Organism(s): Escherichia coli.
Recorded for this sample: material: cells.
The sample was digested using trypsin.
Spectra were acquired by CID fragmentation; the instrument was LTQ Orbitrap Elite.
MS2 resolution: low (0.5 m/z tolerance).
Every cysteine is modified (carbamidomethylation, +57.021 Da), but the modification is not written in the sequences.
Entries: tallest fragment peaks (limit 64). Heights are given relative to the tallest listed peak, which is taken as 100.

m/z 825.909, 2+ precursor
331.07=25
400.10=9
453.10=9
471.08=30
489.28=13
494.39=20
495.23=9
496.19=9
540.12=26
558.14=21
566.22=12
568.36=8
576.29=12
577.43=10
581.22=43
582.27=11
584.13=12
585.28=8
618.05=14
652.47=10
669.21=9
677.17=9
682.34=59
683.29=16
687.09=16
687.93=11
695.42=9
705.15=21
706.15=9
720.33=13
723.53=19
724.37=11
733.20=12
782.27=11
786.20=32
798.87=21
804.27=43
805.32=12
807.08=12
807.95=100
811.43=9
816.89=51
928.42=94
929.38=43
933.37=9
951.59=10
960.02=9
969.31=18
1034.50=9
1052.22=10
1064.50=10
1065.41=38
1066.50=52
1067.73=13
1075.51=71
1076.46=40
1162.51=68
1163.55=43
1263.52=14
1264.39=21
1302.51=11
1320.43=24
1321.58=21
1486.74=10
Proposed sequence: ADGSGTSFVFTSYLAK
Reliability: firm
Modified residues: none; Molecular formula: C75H111N17O25; Share of listed intensity explained: 56%; Backbone bonds with an ion: 7 of 15; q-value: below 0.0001; Protein match: Phosphate-binding protein PstS (pstS, P0AG82); Neutral mass: 1649.803 Da; Order taken from the database: A1-G5, V9-F10, S12-Y13, L14-K16
Assignments: 928.42 y8+ | 1075.51 y9+ | 1162.51 y10+ | 682.34 y6+ | 816.89 prec-H2O++ | 1163.55 y10+ iso1 | 804.27 b9-H2O+ | 581.22 y5+ | 929.38 y8+ iso1 | 1076.46 y9+ iso1 | 471.08 b6-H2O+ | 331.07 b4+ or y3+ | 1320.43 b13+ | 1321.58 b13+ iso1 | 705.15 b8-H2O+ | 558.14 b7-H2O+ | 969.31 b10+ | 683.29 y6+ iso1 | 1263.52 y11+ | 805.32 b9-H2O+ iso1 | 576.29 b7+ | 1302.51 b13-H2O+ | 582.27 y5+ iso1 | 811.43 y7-H2O+ | 706.15 b8-H2O+ iso1